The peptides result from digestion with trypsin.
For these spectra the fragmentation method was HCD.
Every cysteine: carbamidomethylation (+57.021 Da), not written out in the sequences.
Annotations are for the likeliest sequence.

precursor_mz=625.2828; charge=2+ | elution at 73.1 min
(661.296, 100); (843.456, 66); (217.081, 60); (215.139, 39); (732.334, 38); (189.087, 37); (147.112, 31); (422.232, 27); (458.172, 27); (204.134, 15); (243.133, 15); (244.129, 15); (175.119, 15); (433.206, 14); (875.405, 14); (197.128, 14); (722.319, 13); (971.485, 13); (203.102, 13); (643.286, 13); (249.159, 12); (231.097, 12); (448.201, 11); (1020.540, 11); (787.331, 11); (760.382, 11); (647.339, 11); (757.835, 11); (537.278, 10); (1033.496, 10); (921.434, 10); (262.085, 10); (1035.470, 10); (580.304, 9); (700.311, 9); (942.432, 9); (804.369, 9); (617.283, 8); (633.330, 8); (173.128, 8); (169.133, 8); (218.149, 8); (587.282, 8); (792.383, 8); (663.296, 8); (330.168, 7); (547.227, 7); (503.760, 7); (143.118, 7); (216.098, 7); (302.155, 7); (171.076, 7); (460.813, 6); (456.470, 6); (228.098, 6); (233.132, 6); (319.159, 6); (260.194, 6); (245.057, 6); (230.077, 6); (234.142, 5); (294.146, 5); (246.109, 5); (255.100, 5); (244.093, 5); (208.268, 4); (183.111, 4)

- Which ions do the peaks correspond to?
  147.112  y1 +K
204.134  y2 +G
319.159  y3 +D
433.206  y4 +N
661.296  y6 +PM
732.334  y7 +A
217.081  b2 +SE
330.168  b3 +L
643.286  y6-H2O
189.087  a2
302.155  internal LGM
458.172  internal PMND

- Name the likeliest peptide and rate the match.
  SELGMAPMNDGK (99%)

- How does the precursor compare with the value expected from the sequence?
  theoretical_mz=625.2812; error=+2.5 ppm.

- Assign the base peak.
  m/z 661.296 is assigned as y6, that is, the last 6 residues (PMNDGK), charge 1+.

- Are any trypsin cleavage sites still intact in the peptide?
  There are none.

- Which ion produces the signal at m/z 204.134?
  m/z 204.134 is identified as y2, representing the last 2 residues (GK), charge 1+.